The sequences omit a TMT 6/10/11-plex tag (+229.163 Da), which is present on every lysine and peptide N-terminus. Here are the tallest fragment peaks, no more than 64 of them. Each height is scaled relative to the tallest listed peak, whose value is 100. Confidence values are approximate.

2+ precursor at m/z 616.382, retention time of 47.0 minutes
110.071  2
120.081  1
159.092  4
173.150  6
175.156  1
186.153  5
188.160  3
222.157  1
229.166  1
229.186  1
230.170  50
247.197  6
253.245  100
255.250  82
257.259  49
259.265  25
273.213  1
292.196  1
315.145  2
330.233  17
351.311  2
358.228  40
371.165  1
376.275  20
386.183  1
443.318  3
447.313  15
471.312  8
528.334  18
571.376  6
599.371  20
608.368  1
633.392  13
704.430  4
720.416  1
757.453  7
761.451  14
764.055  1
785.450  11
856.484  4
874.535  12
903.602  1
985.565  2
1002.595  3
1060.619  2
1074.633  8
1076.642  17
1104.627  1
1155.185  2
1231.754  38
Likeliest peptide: QLGAWAK
Match confidence: secure, 99%
Runners-up: none close
PTMs: only the fixed ones; Precursor neutral mass: 1230.749 Da; Residues the ladder does not order: none
Peak assignments: 159.092 is imm W, 230.170 is whole tag, 315.145 is internal GAW, 330.233 is a1, 358.228 is b1, 376.275 is y1, 386.183 is internal GAWA, 443.318 is a2, 447.313 is y2, 471.312 is b2, 528.334 is b3, 571.376 is a4, 599.371 is b4, 633.392 is y3, 704.430 is y4, 757.453 is a5, 761.451 is y5, 785.450 is b5, 856.484 is b6, 874.535 is y6, 1231.754 is precursor

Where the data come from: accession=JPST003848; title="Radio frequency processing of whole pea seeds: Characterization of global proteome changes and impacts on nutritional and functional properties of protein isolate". Taxon: Lathyrus oleraceus subsp. oleraceus. Recorded for this sample: material: seed protein isolate. Proteins were digested with trypsin. Data acquired on Q Exactive.